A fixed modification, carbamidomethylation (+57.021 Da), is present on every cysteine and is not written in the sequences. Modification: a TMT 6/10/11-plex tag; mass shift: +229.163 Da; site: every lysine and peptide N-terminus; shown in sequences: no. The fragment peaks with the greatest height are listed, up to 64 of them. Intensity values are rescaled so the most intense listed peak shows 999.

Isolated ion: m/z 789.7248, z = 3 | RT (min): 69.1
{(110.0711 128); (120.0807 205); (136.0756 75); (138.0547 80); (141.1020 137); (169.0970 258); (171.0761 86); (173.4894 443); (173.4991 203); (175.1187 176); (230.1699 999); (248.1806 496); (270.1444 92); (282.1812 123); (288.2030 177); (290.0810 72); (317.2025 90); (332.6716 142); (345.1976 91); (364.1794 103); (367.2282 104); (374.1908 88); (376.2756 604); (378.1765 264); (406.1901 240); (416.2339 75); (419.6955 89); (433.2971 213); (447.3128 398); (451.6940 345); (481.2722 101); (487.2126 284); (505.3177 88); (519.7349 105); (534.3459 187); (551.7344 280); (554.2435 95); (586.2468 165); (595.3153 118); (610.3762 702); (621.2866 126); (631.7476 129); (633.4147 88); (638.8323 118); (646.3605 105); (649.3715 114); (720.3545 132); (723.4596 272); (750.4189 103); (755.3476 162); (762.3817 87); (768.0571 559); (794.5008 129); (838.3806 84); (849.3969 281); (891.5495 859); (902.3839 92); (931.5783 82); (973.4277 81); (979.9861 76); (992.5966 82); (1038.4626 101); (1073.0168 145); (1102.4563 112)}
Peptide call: HNNCM(+15.99)AECLTPAIYAK, 99%
Modifications: oxidation on M5 | Formula: C95[13C]8H165N25[15N]2O30S3 | Error: -2.6 ppm | Matched intensity: 55% | Observed mass: 2366.153 Da | Order taken from the database: none
Fragment annotation: 376.2756 -> y1 | 447.3128 -> y2 | 610.3762 -> y3 | 723.4596 -> y4 | 794.5008 -> y5 | 891.5495 -> y6 | 992.5966 -> y7 | 367.2282 -> b1 | 481.2722 -> b2 | 595.3153 -> b3 | 755.3476 -> b4 | 378.1765 -> b4 2+ | 902.3839 -> b5 | 451.6940 -> b5 2+ | 487.2126 -> b6 2+ | 1102.4563 -> b7 | 551.7344 -> b7 2+ | 631.7476 -> b8 2+ | 838.3806 -> b5-CH4SO | 1038.4626 -> b7-CH4SO | 141.1020 -> internal PA-CO | 169.0970 -> internal PA | 270.1444 -> internal TPA | 282.1812 -> internal PAI | 290.0810 -> internal EC | 110.0711 -> Imm-H | 136.0756 -> Imm-Y | 230.1699 -> tag ion

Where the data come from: Biological source: Sus scrofa domesticus. The proteins underwent trypsin digestion. Instrument: Orbitrap Fusion; fragmentation: HCD.